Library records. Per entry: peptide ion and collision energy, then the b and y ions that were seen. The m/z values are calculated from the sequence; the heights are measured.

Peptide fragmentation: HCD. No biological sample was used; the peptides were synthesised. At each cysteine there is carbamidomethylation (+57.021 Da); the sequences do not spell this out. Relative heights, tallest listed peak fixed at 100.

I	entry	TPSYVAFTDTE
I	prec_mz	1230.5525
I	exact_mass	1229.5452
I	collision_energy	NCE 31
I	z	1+
m/e, Int. [%], annotation
199.108, 37, b(2)+
286.140, 31, b(3)+
449.203, 100, b(4)+
548.271, 90, b(5)+
619.309, 98, b(6)+
683.288, 21, y(6)+
766.377, 23, b(7)+
END

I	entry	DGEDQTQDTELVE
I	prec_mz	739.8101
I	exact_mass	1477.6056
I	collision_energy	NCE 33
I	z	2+
m/e, Int. [%], annotation
148.060, 100, y(1)+
173.056, 6, b(2)+
247.129, 86, y(2)+
302.098, 18, b(3)+
417.125, 14, b(4)+
545.184, 19, b(5)+
646.231, 19, b(6)+
774.290, 15, b(7)+
889.317, 16, b(8)+
990.365, 19, b(9)+
1119.407, 36, b(10)+
1232.491, 10, b(11)+
END

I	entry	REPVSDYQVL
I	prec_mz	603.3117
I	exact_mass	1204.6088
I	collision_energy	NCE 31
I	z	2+
m/e, Int. [%], annotation
132.102, 8, y(1)+
231.170, 15, y(2)+
286.151, 5, b(2)+
342.669, 3, b(6)++
383.204, 1, b(3)+
424.201, 6, b(7)++
482.272, 16, b(4)+
488.230, 3, b(8)++
537.764, 3, b(9)++
569.304, 7, b(5)+
684.331, 100, b(6)+
847.394, 36, b(7)+
975.453, 97, b(8)+
1074.521, 7, b(9)+
END

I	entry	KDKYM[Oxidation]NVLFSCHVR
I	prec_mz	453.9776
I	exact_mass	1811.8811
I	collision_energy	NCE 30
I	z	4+
m/e, Int. [%], annotation
175.119, 38, y(1)+
206.127, 21, y(3)++
244.129, 6, b(2)+
274.187, 41, y(2)+
286.142, 12, y(4)++
329.658, 32, y(5)++
372.224, 3, b(3)+
398.687, 6, b(6)++
403.192, 85, y(6)++
411.246, 68, y(3)+
448.221, 21, b(7)++
459.734, 100, y(7)++
504.763, 15, b(8)++
509.269, 12, y(8)++
523.927, 9, y(12)+++
562.269, 44, y(13)+++
566.290, 9, y(9)++
571.277, 41, y(4)+
578.297, 9, b(9)++
621.813, 3, b(10)++
658.309, 85, y(5)+
682.323, 3, b(5)+
721.339, 6, y(11)++
805.377, 47, y(6)+
918.461, 18, y(7)+
END

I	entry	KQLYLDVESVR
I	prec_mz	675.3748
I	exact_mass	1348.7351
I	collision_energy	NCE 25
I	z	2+
m/e, Int. [%], annotation
589.330, 33, y(5)+
704.357, 67, y(6)+
817.441, 67, y(7)+
980.505, 67, y(8)+
1093.589, 100, y(9)+
1221.647, 67, y(10)+
END

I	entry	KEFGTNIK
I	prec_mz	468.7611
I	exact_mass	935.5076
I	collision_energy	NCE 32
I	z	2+
m/e, Int. [%], annotation
147.113, 37, y(1)+
258.145, 11, b(2)+
260.197, 13, y(2)+
374.240, 11, y(3)+
405.213, 4, b(3)+
475.287, 8, y(4)+
532.309, 34, y(5)+
563.282, 4, b(5)+
677.325, 24, b(6)+
679.377, 100, y(6)+
790.409, 30, b(7)+
808.420, 86, y(7)+
END

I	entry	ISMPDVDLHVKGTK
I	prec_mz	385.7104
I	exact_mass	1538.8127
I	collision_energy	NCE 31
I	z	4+
m/e, Int. [%], annotation
147.113, 53, y(1)+
201.123, 96, b(2)+
248.160, 18, y(2)+
305.182, 61, y(3)+
332.164, 9, b(3)+
335.206, 100, y(6)++
391.748, 59, y(7)++
403.559, 23, y(11)+++
429.217, 10, b(4)+
433.277, 60, y(4)+
447.239, 3, y(12)+++
449.261, 88, y(8)++
465.243, 33, b(13)+++
498.795, 36, y(9)++
532.345, 86, y(5)+
544.244, 14, b(5)+
556.309, 33, y(10)++
604.835, 36, y(11)++
669.404, 77, y(6)+
782.488, 24, y(7)+
897.515, 27, y(8)+
996.584, 5, y(9)+
1111.611, 11, y(10)+
END

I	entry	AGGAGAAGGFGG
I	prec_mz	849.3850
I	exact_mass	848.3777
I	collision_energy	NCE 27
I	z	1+
m/e, Int. [%], annotation
186.087, 4, b(3)+
257.124, 15, b(4)+
280.129, 12, y(3)+
314.146, 32, b(5)+
337.151, 7, y(4)+
385.183, 99, b(6)+
394.172, 17, y(5)+
456.220, 100, b(7)+
465.209, 94, y(6)+
513.242, 36, b(8)+
536.246, 22, y(7)+
570.263, 46, b(9)+
593.268, 35, y(8)+
664.305, 10, y(9)+
717.331, 80, b(10)+
721.326, 22, y(10)+
774.353, 20, b(11)+
778.348, 5, y(11)+
END

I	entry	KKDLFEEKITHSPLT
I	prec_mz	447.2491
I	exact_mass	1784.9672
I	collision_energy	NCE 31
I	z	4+
m/e, Int. [%], annotation
120.066, 100, y(1)+
129.102, 45, b(2)++
257.197, 5, b(2)+
316.692, 3, b(5)++
330.202, 2, y(3)+
372.224, 6, b(3)+
381.213, 6, b(6)++
445.735, 5, b(7)++
457.254, 21, b(11)+++
485.308, 5, b(4)+
486.265, 41, b(12)+++
509.782, 6, b(8)++
513.285, 16, y(9)++
518.616, 33, b(13)+++
556.310, 6, b(14)+++
566.324, 1, b(9)++
577.806, 3, y(10)++
616.848, 2, b(10)++
632.377, 4, b(5)+
651.340, 1, y(11)++
655.341, 1, y(6)+
685.377, 10, b(11)++
728.893, 29, b(12)++
761.419, 8, b(6)+
777.420, 3, b(13)++
890.462, 4, b(7)+
END

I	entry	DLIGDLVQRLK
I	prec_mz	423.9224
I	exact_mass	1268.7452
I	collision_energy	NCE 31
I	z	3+
m/e, Int. [%], annotation
147.113, 13, y(1)+
229.118, 31, b(2)+
260.197, 4, y(2)+
322.216, 6, y(5)++
378.758, 24, y(6)++
399.224, 6, b(4)+
436.272, 11, y(7)++
464.782, 100, y(8)++
521.324, 85, y(9)++
544.357, 46, y(4)+
643.425, 44, y(5)+
756.509, 15, y(6)+
871.536, 11, y(7)+
928.557, 31, y(8)+
END

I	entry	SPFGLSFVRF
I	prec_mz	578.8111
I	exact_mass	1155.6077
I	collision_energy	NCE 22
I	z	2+
m/e, Int. [%], annotation
166.086, 6, y(1)+
185.092, 34, b(2)+
322.187, 17, y(2)+
332.160, 35, b(3)+
384.724, 3, y(6)++
389.182, 21, b(4)+
421.256, 11, y(3)+
486.769, 48, y(8)++
496.272, 42, b(9)++
502.266, 48, b(5)+
535.295, 60, y(9)++
568.324, 28, y(4)+
589.298, 11, b(6)+
655.356, 100, y(5)+
736.366, 4, b(7)+
768.440, 30, y(6)+
825.462, 88, y(7)+
835.435, 8, b(8)+
972.530, 69, y(8)+
991.536, 4, b(9)+
END

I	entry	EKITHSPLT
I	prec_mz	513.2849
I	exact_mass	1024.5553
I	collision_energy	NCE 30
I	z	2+
m/e, Int. [%], annotation
120.066, 92, y(1)+
233.150, 19, y(2)+
258.145, 11, b(2)+
330.202, 68, y(3)+
348.687, 15, b(6)++
371.229, 34, b(3)+
397.214, 23, b(7)++
417.234, 40, y(4)+
448.764, 19, y(8)++
453.756, 100, b(8)++
472.277, 11, b(4)+
554.293, 19, y(5)+
609.336, 30, b(5)+
655.341, 32, y(6)+
696.367, 49, b(6)+
768.425, 57, y(7)+
793.420, 11, b(7)+
906.504, 28, b(8)+
END

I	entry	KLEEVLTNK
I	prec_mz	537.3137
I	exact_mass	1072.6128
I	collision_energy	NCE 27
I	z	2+
m/e, Int. [%], annotation
147.113, 16, y(1)+
242.186, 16, b(2)+
261.156, 20, y(2)+
362.203, 20, y(3)+
371.229, 7, b(3)+
475.287, 13, y(4)+
500.271, 6, b(4)+
574.356, 13, y(5)+
599.340, 14, b(5)+
703.398, 21, y(6)+
712.424, 22, b(6)+
813.472, 15, b(7)+
832.441, 100, y(7)+
927.515, 15, b(8)+
945.525, 97, y(8)+
END

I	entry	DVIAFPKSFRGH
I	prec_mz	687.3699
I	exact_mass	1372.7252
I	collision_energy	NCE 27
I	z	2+
m/e, Int. [%], annotation
156.077, 14, y(1)+
213.098, 1, y(2)+
215.103, 18, b(2)+
328.187, 38, b(3)+
399.224, 55, b(4)+
414.727, 15, y(7)++
488.262, 21, y(8)++
516.268, 3, y(4)+
523.780, 20, y(9)++
546.292, 9, b(5)+
580.322, 25, y(10)++
581.324, 2, b(10)++
603.300, 7, y(5)+
629.856, 8, y(11)++
731.395, 4, y(6)+
828.448, 100, y(7)+
975.516, 22, y(8)+
1046.553, 19, y(9)+
1159.637, 2, y(10)+
1161.641, 1, b(10)+
END